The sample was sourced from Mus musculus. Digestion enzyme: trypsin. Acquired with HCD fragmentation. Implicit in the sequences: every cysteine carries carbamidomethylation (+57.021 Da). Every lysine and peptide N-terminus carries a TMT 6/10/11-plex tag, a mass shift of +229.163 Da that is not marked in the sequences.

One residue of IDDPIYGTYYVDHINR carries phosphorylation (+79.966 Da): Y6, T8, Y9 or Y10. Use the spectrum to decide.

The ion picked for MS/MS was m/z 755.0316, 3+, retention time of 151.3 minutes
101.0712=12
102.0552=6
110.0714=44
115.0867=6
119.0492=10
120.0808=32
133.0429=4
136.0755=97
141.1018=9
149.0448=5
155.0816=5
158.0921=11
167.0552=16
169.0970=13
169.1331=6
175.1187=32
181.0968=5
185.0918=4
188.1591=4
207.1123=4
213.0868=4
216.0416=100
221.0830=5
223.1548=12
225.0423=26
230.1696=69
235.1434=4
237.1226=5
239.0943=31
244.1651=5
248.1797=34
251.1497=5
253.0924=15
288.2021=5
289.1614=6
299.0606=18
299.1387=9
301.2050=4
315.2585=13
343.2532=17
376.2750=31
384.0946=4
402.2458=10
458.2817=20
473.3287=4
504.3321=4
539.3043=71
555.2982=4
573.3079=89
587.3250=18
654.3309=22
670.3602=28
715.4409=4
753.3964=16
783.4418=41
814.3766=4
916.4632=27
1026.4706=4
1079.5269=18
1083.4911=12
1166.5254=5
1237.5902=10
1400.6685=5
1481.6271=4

b6 at 1026.4706, b7 at 1083.4911 and y10 at 1237.5902 can be explained by Y6 but not by T8. With the modification on Y6 there is a fit to y8 at 1079.5269, b7 at 1083.4911 and y10 at 1237.5902; with it on Y9 there is not. Y6, not Y10, is consistent with y7 at 916.4632, y8 at 1079.5269 and b7 at 1083.4911. Assigned site Y6: IDDPIY[Phospho]GTYYVDHINR.

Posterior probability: 99%
Peak assignments: 110.0714 (immonium H), 136.0755 (immonium Y), 158.0921 (y1-NH3), 175.1187 (y1), 185.0918 (internal DP-CO), 213.0868 (internal DP), 216.0416 (immonium Y(ph)), 223.1548 (internal HI-CO), 230.1696 (cleaved tag), 251.1497 (internal HI), 253.0924 (internal DH), 289.1614 (y2), 315.2585 (a1), 343.2532 (b1), 402.2458 (y3), 458.2817 (b2), 539.3043 (y4), 555.2982 (b3-H2O), 573.3079 (b3), 654.3309 (y5), 670.3602 (b4), 753.3964 (y6), 783.4418 (b5), 916.4632 (y7), 1026.4706 (b6), 1079.5269 (y8), 1083.4911 (b7), 1166.5254 (b8-H2O), 1237.5902 (y10)